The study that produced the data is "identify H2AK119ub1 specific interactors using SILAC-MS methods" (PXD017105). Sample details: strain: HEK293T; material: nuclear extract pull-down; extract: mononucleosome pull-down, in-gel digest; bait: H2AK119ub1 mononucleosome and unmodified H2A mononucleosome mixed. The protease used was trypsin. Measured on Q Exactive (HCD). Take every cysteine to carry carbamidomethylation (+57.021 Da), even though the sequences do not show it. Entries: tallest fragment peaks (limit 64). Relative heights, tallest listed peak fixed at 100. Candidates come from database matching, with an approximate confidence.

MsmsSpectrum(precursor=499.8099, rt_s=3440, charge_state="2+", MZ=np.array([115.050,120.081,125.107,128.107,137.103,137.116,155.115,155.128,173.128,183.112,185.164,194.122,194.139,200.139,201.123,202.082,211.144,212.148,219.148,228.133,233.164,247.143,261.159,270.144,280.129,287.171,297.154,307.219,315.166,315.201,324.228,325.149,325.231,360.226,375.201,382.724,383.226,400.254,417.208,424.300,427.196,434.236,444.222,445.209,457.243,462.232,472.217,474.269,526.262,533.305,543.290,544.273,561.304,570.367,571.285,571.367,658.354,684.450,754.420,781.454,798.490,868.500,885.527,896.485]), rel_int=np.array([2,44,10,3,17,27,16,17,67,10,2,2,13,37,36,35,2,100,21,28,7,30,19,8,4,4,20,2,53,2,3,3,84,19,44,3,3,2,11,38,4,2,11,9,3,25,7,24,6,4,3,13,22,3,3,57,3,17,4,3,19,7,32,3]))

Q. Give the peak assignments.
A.
y(1)	155.128
y(2)	212.148
y(3)	325.231
y(4)	424.300
y(5)	571.367
y(6)	684.450
y(7)	798.490
y(8)	885.527
b(2)	201.123
b(3)	315.166
y(1)-H2O	137.116
y(2)-H2O	194.139
y(3)-H2O	307.219
y(8)-NH3	868.500
b(2)-H2O	183.112
b(3)-H2O	297.154
a(2)	173.128
a(3)	287.171
int(NI-CO)	200.139
int(SN)	202.082
int(FV-CO)	219.148
int(NI)	228.133
int(IF-CO)	233.164
int(FV)	247.143
int(IF)	261.159
int(IFV)	360.226
int(NIF)	375.201
int(SNIF)	462.232
int(NIFV)	474.269
immonium F	120.081

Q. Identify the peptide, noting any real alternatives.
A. LSNIFVIGK[Label:13C(6)15N(2)]
Chance of being right: 0.99

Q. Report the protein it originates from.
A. Small ribosomal subunit protein eS4, X isoform (RPS4X, P62701), residues 222 to 230.

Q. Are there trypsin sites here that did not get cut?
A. Zero.